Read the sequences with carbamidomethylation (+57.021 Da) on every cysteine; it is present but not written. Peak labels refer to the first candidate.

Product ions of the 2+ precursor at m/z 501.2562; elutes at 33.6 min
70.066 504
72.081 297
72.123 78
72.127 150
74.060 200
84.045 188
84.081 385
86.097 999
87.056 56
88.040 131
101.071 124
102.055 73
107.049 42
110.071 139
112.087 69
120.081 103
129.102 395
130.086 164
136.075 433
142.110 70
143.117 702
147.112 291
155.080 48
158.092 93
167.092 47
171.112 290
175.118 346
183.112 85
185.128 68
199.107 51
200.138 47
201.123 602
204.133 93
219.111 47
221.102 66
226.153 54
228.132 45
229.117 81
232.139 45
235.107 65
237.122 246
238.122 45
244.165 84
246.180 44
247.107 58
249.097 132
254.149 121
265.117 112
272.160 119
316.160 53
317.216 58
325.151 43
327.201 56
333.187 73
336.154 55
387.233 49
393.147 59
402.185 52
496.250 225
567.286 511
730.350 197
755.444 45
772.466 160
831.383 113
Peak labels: y1 +R at 175.12; y2 +G at 232.14; y3 +T at 333.19; y4 +Y at 496.25; y5 +A at 567.29; y6 +Y at 730.35; b2 +GL at 171.11; b3 +T at 272.16; y1-NH3 at 158.09; y3-NH3 at 316.16; b3-H2O at 254.15; a2 at 143.12; a3 at 244.17; int YA at 235.11; int TY-CO at 237.12; int TY-H2O at 247.11; int TY at 265.12; int TYA at 336.15; imm T at 74.06; imm L/I at 86.10; imm R-NH3 at 112.09; imm Y at 136.08
Ranked matches:
* GLTYAYTGR	confident
Modifications: none; Elemental formula: C45H68N12O14; Precursor mass error: +0.1 ppm; Organism: Nitrospira moscoviensis; Precursor neutral mass: 1000.498 Da

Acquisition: The biological source of the sample is Nitrospira moscoviensis. Conditions of this sample: run type: fraction series; strain: M-1; genome: NZ_CP011801.1; material: cells; medium: NOB mineral salts medium with nitrite; setting: membrane bioreactor, steady state; extract: soluble protein fraction, high pH reversed-phase fractionated; fraction: high pH fraction 3. Peptides were produced with trypsin as the protease. The peptides were measured on Q Exactive.